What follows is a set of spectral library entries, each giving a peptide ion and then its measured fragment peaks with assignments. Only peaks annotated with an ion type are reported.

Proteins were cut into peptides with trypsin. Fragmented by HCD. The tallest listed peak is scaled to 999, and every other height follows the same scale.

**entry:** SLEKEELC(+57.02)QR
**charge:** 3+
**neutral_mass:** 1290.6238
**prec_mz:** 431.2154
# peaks
158.093 61 y1-NH3
173.129 999 a2
175.119 372 y1
201.124 186 b2
240.135 247 EK-H2O internal
258.145 79 EK internal
286.152 75 y2-NH3
303.178 104 y2
446.183 64 y3-NH3
463.209 356 y3
537.258 58 y8-H2O²⁺
576.293 147 y4
705.336 271 y5
816.368 63 y6-H2O
834.379 368 y6
Confidence: 0.99

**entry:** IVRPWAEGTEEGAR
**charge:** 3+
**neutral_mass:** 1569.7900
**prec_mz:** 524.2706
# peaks
102.055 549 immonium E
175.119 804 y1
185.165 584 a2
213.160 257 b2
303.178 964 y3
369.262 438 b3
432.221 999 y4
543.253 290 y5-H2O
561.263 846 y5
624.400 256 a5
652.393 500 b5
662.311 291 y6
695.436 478 a6
701.321 275 y7-H2O
719.334 905 y7
723.432 842 b6
830.371 275 y8-H2O
848.378 329 y8
852.475 382 b7
909.495 283 b8
Confidence: 0.99

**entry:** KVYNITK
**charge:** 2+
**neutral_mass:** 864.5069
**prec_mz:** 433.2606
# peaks
129.103 999 y1-H2O
130.087 245 y1-NH3
136.076 152 immonium Y
147.113 315 y1
211.144 68 b2-NH3
230.150 80 y2-H2O
248.161 320 y2
361.244 97 y3
377.183 219 VYN internal
391.200 88 YNI internal
424.749 50 p-NH3²⁺
475.288 111 y4
488.251 205 b4-NH3
490.269 49 VYNI internal
492.248 50 YNIT internal
601.338 58 b5-NH3
638.351 470 y5
737.421 313 y6
Confidence: 0.99

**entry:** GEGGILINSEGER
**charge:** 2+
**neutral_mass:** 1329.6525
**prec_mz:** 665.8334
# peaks
159.077 97 a2
175.119 168 y1
187.072 196 b2
200.139 68 IN-CO internal
228.134 154 IN internal
244.093 99 b3
283.104 59 b4-H2O
301.114 167 b4
341.218 86 LIN internal
386.204 297 a5
396.188 96 b5-H2O
414.198 110 b5
499.288 174 a6
509.273 72 b6-H2O
527.283 59 b6
674.274 75 y6-NH3
691.301 999 y6
804.385 738 y7
917.469 706 y8
1030.553 51 y9
1144.597 78 y11
Confidence: 0.99